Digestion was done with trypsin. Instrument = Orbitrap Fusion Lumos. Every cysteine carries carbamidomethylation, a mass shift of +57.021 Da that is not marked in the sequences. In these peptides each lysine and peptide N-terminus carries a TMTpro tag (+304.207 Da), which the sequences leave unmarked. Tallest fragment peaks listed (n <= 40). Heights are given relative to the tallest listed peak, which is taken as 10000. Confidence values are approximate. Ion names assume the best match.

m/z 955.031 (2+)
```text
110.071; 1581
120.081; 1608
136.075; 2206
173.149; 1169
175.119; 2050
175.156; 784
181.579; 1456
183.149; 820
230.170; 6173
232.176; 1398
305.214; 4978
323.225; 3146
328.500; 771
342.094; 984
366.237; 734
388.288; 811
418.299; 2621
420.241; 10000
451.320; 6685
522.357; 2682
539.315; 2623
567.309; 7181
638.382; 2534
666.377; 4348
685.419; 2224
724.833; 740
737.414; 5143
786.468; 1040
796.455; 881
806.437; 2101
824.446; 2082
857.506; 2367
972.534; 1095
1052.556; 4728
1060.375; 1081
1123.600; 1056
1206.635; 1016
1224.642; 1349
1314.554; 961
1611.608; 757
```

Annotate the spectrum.
451.320 = y(1)+, 522.357 = y(2)+, 685.419 = y(3)+, 786.468 = y(4)+, 857.506 = y(5)+, 972.534 = y(6)+, 420.241 = b(1)+, 567.309 = b(2)+, 666.377 = b(3)+, 737.414 = b(4)+, 824.446 = b(5)+, 1052.556 = b(7)+, 1123.600 = b(8)+, 1224.642 = b(9)+, 806.437 = b(5)-H2O+, 1206.635 = b(9)-H2O+, 539.315 = a(2)+, 638.382 = a(3)+, 796.455 = a(5)+, 120.081 = F immonium, 136.075 = Y immonium, 305.214 = tag ion

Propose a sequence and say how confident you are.
DFVASIDATYAK
P(correct): 99%
Could also be: none

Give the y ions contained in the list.
y1, y2, y3, y4, y5 and y6.

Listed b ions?
b1, b2, b3, b4, b5, b7, b8 and b9.

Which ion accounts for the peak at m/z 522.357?
Identity of m/z 522.357: y(2)+ - the last 2 residues (AK), charge 1+.

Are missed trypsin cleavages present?
No, none.